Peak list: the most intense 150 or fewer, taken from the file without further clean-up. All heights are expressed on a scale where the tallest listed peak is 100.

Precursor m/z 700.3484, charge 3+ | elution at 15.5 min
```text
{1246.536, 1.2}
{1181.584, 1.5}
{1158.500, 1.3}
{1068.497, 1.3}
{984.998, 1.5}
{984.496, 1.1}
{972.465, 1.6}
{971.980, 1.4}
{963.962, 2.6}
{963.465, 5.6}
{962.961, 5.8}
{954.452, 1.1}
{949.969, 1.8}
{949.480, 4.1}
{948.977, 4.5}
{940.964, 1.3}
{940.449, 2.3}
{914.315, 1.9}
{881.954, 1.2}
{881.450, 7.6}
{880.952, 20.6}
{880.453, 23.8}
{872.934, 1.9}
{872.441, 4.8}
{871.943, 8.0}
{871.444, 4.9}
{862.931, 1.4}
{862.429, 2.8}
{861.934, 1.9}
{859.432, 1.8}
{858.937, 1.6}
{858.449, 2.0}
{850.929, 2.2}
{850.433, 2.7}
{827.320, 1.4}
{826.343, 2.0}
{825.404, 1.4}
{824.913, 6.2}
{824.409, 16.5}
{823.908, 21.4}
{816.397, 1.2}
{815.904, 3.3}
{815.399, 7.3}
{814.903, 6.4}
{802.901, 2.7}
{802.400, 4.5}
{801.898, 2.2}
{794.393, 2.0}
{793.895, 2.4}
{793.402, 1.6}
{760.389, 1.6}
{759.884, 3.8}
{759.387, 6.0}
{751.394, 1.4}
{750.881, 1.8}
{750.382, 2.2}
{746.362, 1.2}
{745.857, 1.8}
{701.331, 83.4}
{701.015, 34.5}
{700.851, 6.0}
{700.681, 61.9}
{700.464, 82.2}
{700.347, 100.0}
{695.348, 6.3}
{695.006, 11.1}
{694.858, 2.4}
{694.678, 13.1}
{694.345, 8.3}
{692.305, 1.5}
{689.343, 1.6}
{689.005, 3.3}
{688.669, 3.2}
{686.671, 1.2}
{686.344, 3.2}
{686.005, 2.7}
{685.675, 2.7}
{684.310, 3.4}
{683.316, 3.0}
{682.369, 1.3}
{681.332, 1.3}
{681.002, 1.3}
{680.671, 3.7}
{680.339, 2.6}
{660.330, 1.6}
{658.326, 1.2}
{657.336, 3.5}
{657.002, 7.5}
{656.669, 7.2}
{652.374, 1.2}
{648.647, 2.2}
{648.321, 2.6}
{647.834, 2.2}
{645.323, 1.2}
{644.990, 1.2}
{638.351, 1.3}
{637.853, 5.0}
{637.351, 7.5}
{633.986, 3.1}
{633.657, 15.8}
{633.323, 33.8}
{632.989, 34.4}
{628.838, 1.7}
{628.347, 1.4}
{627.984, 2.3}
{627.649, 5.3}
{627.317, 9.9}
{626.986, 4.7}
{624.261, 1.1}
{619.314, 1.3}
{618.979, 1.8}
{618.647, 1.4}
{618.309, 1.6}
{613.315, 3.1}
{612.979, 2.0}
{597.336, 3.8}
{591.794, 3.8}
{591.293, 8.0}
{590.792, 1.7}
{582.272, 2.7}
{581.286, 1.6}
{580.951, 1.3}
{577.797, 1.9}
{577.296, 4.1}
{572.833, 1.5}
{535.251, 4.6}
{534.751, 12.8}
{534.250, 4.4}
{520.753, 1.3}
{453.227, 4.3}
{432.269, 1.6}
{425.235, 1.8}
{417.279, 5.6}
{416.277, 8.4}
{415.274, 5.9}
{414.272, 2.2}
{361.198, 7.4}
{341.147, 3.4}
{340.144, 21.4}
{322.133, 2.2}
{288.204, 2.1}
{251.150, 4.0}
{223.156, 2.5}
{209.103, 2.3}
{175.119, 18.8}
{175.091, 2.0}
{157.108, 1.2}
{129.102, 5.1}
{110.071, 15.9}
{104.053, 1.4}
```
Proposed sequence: MAHLEEDENTRVLETRR (confidence 99%)
Formula: C85H143N29O31S; Precursor mass error: +0.4 ppm; Explained intensity: 59%; Species: Akkermansia muciniphila; Measured neutral mass: 2098.023 Da
Peaks accounted for:
immonium M	104.05
immonium H	110.07
y1-H2O	157.11
a2	175.09
y1	175.12
AH internal	209.10
HL-CO internal	223.16
HL internal	251.15
b3-H2O	322.13
b3	340.14
b3 iso1	341.15
a4	425.24
y3	432.27
b4	453.23
y9²⁺	572.83
b5	582.27
y10-H2O²⁺	628.35
y10-NH3²⁺	628.84
y15³⁺	632.99
y15³⁺ iso1	633.32
y15³⁺ iso2	633.66
y15³⁺ iso3	633.99
y10²⁺	637.35
y10²⁺ iso1	637.85
y10²⁺ iso2	638.35
y16³⁺	656.67
y16³⁺ iso1	657.00
y16³⁺ iso2	657.34
precursor-H2O³⁺	694.35
precursor-NH3³⁺	694.68
y11²⁺	694.86
precursor³⁺	700.35
precursor³⁺ iso1	700.68
precursor³⁺ iso2	701.02
y12-H2O²⁺	750.38
y12-H2O²⁺ iso1	750.88
y12²⁺	759.39
y12²⁺ iso1	759.88
y12²⁺ iso2	760.39
y13-H2O²⁺	814.90
y13-NH3²⁺	815.40
y13-NH3²⁺ iso1	815.90
y13²⁺	823.91
y13²⁺ iso1	824.41
y13²⁺ iso2	824.91
b7	826.34
y14-H2O²⁺	871.44
y14-NH3²⁺	871.94
y14-NH3²⁺ iso1	872.44
y14-NH3²⁺ iso2	872.93
y14²⁺	880.45
y14²⁺ iso1	880.95
y14²⁺ iso2	881.45
y14²⁺ iso3	881.95
y15²⁺	948.98
y15²⁺ iso1	949.48
b16-NH3²⁺	954.45
b16²⁺	962.96
b16²⁺ iso1	963.47
b16²⁺ iso2	963.96
y16²⁺	984.50
y16²⁺ iso1	985.00

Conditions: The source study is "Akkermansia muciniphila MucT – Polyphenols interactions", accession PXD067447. Sample: Akkermansia muciniphila ATCC BAA-835. enzyme=trypsin. Spectra were acquired by HCD fragmentation; the instrument was Orbitrap Exploris 480.